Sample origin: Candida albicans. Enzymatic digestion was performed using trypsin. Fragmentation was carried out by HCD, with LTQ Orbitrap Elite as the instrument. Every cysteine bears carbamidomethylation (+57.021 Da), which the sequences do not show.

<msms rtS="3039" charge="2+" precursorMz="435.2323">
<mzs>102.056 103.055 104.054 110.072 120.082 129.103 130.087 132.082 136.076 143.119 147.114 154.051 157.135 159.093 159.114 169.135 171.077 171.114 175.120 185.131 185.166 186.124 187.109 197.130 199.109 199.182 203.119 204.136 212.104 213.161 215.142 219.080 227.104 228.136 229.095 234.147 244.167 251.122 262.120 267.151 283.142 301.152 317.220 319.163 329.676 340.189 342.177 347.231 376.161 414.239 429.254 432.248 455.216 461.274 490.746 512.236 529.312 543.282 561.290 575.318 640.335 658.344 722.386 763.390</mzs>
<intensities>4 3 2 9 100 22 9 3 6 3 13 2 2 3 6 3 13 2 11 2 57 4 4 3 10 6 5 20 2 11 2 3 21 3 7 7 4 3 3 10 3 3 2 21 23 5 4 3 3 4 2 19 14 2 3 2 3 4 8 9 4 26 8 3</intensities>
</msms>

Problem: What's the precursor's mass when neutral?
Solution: By the relation M = (m/z − 1.00728) × 2, M is 868.450 Da.

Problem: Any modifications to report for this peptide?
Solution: No modifications to list.

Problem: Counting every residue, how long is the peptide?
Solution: Residues: 7.

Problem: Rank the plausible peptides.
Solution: FFNNLSK (confidence 0.99)

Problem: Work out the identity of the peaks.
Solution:
120.082 imm(F)
129.103 y1-H2O
147.114 y1
267.151 a2
130.087 y1-NH3
575.318 y5
722.386 y6
234.147 y2
342.177 NNL internal
376.161 FNN internal
347.231 y3
461.274 y4

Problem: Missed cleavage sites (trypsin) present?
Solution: No missed sites.

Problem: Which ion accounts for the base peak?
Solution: Ion: imm(F). m/z: 120.082. Corresponds to the immonium ion of phenylalanine.

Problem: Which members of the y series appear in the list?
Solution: y1, y2, y3, y4, y5 and y6.

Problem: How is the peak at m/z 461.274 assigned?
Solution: The peak at m/z 461.274 is the ion y4, which here means the last 4 residues (NLSK), charge 1+.